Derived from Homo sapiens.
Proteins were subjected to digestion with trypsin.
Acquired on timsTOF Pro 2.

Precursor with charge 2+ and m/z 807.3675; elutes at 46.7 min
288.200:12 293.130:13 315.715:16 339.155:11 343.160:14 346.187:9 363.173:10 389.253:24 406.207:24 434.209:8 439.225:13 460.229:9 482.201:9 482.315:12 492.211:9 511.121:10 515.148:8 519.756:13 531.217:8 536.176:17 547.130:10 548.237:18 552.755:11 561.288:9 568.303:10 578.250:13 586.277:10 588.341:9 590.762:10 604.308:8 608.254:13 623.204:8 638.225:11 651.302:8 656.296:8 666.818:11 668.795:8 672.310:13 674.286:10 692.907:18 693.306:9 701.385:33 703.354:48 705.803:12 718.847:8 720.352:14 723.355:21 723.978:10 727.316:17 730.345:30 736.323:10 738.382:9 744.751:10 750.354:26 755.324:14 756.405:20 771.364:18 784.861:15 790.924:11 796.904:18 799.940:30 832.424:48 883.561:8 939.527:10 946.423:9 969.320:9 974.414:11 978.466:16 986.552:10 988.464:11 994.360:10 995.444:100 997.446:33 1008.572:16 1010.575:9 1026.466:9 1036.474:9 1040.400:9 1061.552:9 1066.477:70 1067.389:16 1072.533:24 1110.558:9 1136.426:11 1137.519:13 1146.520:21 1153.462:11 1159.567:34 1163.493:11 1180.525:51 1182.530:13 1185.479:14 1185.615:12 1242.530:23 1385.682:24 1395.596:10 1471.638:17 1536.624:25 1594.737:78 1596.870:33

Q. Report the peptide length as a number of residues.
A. Length: 15 residues.

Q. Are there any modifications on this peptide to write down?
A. Yes (dioxidation on M8).

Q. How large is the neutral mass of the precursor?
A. In daltons, 1612.720, from (m/z − 1.00728) × 2.

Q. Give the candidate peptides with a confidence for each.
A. AASGFNAM[Dioxidation]EDAQTLR
Confidence in the match: probable, 90%

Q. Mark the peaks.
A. 288.200 is y2, 389.253 is y3, 588.341 is y5, 832.424 is y7, 995.444 is y8, 1066.477 is y9, 1180.525 is y10, 590.762 is y10++, 1471.638 is y13, 736.323 is y13++, 434.209 is b5, 548.237 is b6, 1163.493 is y10-NH3, 727.316 is y13-H2O++, 531.217 is b6-NH3, 406.207 is a5

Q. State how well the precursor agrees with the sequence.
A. We calculate m/z 807.3648, so the error is +3.3 ppm.

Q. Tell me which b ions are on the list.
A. b5 and b6.